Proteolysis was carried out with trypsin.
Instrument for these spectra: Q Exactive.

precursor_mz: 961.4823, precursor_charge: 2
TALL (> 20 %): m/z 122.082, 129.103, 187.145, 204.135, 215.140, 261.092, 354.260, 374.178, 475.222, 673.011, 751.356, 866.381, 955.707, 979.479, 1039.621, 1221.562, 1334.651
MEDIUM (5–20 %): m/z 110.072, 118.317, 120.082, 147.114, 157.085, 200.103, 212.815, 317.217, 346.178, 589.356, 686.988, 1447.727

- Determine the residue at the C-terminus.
  It is lysine (K).

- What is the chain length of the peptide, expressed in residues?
  17 residues in total.

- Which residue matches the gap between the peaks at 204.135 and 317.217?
  Peak-to-peak difference 113.082; matches leucine or isoleucine (L/I), residue mass 113.084.

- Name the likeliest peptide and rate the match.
  TLMELLNQLDGFDDLGK (0.99)

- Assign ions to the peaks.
  120.082 = immonium F | 129.103 = y1-H2O | 147.114 = y1 | 187.145 = a2 | 204.135 = y2 | 215.140 = b2 | 261.092 = internal-ME | 317.217 = y3 | 346.178 = b3 | 475.222 = b4 | 751.356 = y7 | 866.381 = y8 | 979.479 = y9 | 1221.562 = y11 | 1334.651 = y12 | 1447.727 = y13

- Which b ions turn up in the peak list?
  b2, b3 and b4.

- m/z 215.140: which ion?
  Peak at m/z 215.140, assigned b2: the first 2 residues (TL), charge 1+.

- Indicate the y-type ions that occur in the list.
  y1, y2, y3, y7, y8, y9, y11, y12 and y13.

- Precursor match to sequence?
  The mass error is -0.1 ppm, as the calculated m/z is 961.4824.